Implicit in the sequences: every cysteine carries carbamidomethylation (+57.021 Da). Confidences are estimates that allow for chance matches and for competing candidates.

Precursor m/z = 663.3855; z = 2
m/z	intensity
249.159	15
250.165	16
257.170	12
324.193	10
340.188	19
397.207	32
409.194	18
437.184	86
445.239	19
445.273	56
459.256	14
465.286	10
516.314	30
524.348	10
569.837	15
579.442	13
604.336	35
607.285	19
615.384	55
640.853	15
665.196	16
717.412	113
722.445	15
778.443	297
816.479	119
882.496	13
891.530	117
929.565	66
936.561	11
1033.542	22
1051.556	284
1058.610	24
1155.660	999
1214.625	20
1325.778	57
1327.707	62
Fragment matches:
340.188,internal-IPE
397.207,b4
465.286,y7²⁺
604.336,y4
717.412,y5
722.445,b7
816.479,y6
929.565,y7
1058.610,y8
1155.660,y9
Best candidate: GIPELVLK[hydroxyisobutyryl]DQK
Certainty: medium, 75%
Other contenders: GIPELVLKDQK[hydroxyisobutyryl] [very low, 15%]

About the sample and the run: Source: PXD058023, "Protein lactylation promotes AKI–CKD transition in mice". Taxonomy: Mus musculus. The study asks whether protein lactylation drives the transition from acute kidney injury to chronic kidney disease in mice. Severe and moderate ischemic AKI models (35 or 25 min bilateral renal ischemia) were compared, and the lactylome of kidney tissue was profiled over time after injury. Sample details: material: kidney. The protein sample was treated with trypsin for digestion. Measured on timsTOF Pro. Charge deconvolution was applied to those fragments whose charge was readable.